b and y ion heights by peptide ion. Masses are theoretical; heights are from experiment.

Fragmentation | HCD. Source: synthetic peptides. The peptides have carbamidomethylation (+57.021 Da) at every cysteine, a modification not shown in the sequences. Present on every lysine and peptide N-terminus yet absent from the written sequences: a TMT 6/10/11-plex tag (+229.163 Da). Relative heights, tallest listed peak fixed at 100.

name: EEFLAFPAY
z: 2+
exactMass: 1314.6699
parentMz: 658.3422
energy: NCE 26
peak_list:
- [182.0812, 4, "y1"]
- [253.1183, 4, "y2"]
- [350.1711, 60, "y3"]
- [488.2554, 2, "b2"]
- [497.2395, 7, "y4"]
- [635.3238, 6, "b3"]
- [748.4079, 15, "b4"]
- [819.4450, 80, "b5"]
- [966.5134, 100, "b6"]
- [1134.6033, 3, "b8"]

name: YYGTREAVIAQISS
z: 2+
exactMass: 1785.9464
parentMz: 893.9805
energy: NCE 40
peak_list:
- [106.0499, 11, "y1"]
- [193.0819, 41, "y2"]
- [306.1660, 4, "y3"]
- [393.2336, 66, "b1"]
- [535.7770, 54, "b7 2+"]
- [556.2969, 29, "b2"]
- [585.3113, 96, "b8 2+"]
- [613.3184, 18, "b3"]
- [641.8533, 100, "b9 2+"]
- [677.3718, 74, "b10 2+"]
- [714.3660, 18, "b4"]
- [741.4011, 86, "b11 2+"]
- [870.4671, 9, "b5"]
- [999.5097, 6, "b6"]
- [1070.5469, 13, "b7"]
- [1169.6152, 28, "b8"]
- [1231.6641, 4, "y12"]
- [1282.6993, 14, "b9"]
- [1353.7365, 14, "b10"]
- [1394.7274, 7, "y13"]

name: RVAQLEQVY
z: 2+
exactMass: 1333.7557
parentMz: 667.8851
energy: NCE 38
peak_list:
- [182.0812, 13, "y1"]
- [281.1496, 6, "y2"]
- [342.7213, 8, "b4 2+"]
- [386.2713, 3, "b1"]
- [399.2634, 7, "b5 2+"]
- [463.7847, 51, "b6 2+"]
- [527.8140, 100, "b7 2+"]
- [556.3768, 2, "b3"]
- [577.3481, 13, "b8 2+"]
- [684.4354, 5, "b4"]
- [797.5195, 3, "b5"]
- [926.5621, 19, "b6"]
- [1054.6206, 12, "b7"]